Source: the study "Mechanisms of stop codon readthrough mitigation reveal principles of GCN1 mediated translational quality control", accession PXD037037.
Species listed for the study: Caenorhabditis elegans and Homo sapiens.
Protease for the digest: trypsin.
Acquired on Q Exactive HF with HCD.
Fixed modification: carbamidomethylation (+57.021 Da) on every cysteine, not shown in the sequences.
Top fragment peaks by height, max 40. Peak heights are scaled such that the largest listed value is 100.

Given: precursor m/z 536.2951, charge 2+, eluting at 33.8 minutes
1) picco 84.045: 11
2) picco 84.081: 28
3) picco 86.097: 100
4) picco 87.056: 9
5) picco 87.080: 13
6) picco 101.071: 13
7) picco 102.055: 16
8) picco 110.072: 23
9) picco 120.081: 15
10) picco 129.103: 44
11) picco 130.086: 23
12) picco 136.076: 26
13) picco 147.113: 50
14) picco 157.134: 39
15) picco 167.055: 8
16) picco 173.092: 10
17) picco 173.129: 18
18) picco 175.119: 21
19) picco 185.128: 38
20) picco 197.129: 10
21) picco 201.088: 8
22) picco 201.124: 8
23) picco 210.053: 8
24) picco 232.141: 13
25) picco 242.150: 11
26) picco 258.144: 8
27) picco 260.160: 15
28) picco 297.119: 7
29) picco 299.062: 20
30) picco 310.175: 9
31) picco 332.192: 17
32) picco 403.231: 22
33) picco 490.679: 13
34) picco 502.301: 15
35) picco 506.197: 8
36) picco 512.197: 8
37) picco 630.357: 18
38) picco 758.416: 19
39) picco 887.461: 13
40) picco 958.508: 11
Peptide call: IAEGAGAVAGGAK (confidence 99%)
Molecular formula: C45H78N14O16; Explained intensity: 67%; Backbone bonds with an ion: 8 of 12; Stretches of unproven order: G4-A5, G6-A7, G10-A12
Assigned peaks:
147.113  y1
332.192  y4
403.231  y5
502.301  y6
630.357  y8
758.416  y10
887.461  y11
958.508  y12
185.128  b2
129.103  y1-H2O
130.086  y1-NH3
201.124  y2-NH3
258.144  y3-NH3
157.134  a2
173.092  int. AE-CO
201.088  int. AE
242.150  int. AVA
84.045  E-H2O immonium
84.081  K-NH3 immonium
86.097  L/I immonium
102.055  E immonium